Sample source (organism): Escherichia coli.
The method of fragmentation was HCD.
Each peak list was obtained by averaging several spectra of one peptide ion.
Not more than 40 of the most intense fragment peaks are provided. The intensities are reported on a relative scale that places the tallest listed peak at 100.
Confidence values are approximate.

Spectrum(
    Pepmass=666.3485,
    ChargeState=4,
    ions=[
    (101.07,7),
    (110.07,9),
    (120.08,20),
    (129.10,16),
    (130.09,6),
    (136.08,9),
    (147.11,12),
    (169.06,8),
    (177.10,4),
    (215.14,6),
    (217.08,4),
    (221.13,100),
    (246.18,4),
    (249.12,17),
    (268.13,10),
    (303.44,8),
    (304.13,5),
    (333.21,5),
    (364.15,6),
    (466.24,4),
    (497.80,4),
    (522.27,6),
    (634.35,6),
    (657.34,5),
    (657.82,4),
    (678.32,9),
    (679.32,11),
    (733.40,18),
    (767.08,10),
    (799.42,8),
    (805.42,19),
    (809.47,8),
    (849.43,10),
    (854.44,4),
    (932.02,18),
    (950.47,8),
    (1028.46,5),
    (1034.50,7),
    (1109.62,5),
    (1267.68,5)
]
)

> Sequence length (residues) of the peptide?
25 residues in total.

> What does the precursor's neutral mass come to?
The expression (m/z − 1.00728) × 4 evaluates to 2661.365 Da.

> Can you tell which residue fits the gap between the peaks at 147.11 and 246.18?
Observed difference: 99.07. Matching residue: valine (V). Residue mass: 99.07.

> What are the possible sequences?
TFDTPTHPNSLALSADGKTLYVSVK
Posterior probability: 99%

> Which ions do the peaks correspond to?
- 110.07: immonium H
- 120.08: immonium F
- 129.10: y1-H2O
- 130.09: y1-NH3
- 136.08: immonium Y
- 147.11: y1
- 215.14: internal TL
- 217.08: internal DT
- 221.13: a2
- 246.18: y2
- 249.12: b2
- 333.21: y3
- 364.15: b3
- 497.80: y9++
- 634.35: y12++
- 733.40: y21+++
- 767.08: y22+++
- 805.42: y23+++
- 809.47: y7
- 932.02: y18++
- 1109.62: y10
- 1267.68: y12

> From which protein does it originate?
Uncharacterized protein YncE (yncE, P76116), residues 309 to 333.

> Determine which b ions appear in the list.
b2 and b3.

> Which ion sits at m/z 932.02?
m/z 932.02 is identified as y18++, representing the last 18 residues (PNSLALSADGKTLYVSVK), charge 2+.

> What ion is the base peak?
Peak m/z 221.13 -> a2: the first 2 residues (TF), charge 1+, minus CO.